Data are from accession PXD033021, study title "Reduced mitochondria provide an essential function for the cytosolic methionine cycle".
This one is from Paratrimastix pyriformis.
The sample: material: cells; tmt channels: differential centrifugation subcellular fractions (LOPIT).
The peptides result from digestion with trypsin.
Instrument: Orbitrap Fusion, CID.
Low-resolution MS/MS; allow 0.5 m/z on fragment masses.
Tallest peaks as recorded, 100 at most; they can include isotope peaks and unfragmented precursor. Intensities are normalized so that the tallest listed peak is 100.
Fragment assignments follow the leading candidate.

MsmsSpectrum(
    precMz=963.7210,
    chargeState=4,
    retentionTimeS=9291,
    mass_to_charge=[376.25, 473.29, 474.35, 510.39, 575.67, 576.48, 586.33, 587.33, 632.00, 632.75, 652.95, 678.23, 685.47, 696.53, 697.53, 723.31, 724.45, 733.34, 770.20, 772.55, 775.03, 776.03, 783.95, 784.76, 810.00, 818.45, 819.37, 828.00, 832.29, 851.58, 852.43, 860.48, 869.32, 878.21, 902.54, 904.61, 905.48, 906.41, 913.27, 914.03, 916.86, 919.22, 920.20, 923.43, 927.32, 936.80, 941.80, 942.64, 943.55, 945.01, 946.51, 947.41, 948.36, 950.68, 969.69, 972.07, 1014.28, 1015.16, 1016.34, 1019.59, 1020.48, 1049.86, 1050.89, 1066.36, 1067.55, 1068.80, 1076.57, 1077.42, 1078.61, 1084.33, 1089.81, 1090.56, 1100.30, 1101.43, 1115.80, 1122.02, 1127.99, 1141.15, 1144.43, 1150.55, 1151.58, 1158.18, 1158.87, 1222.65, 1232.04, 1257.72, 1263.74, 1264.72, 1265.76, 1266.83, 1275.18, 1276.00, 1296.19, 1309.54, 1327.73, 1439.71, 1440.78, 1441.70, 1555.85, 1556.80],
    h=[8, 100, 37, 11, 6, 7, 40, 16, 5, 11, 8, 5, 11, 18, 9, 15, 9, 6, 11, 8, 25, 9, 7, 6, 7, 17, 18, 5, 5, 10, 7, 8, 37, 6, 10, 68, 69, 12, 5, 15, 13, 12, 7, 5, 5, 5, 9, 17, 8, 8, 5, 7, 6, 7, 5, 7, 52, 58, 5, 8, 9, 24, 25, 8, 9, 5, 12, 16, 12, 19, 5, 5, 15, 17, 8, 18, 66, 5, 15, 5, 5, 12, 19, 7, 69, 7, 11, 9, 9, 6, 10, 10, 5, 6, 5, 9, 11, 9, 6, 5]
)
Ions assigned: 376.25 is y1 | 473.29 is y2 | 474.35 is y2 13C | 586.33 is y3 | 587.33 is y3 13C | 652.95 is y10^2+ | 685.47 is y4 | 696.53 is y11^2+ | 723.31 is b4 | 772.55 is y5 | 851.58 is y13^2+ | 904.61 is b15-18^2+ | 942.64 is y7-18 | 1014.28 is y16^2+ | 1049.86 is y17^2+ | 1100.30 is y18^2+ | 1150.55 is b8 | 1263.74 is b9 | 1264.72 is b9 13C
Interpretation: [TMT6plex]-FC[Carbamidomethyl]ADPQAMIDSTSTADPIYFSPSC[Carbamidomethyl]STSVLPK[TMT6plex]
Conf.: 99%
Modified residues: a TMT 6/10/11-plex tag on the N-terminus, carbamidomethylation on C2, carbamidomethylation on C24 and a TMT 6/10/11-plex tag on K31
Chemical formula: C163[13C]8H265N37[15N]2O55S3
Calculated monoisotopic mass: 3850.8509 Da
Matched intensity: 32%
Bonds covered: 14 of 30
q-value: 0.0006
Organism: Paratrimastix pyriformis
Residues whose order the peaks leave open: F1-D4, P5-M8, D10-S13, D16-I18, Y19-F20, P22-T26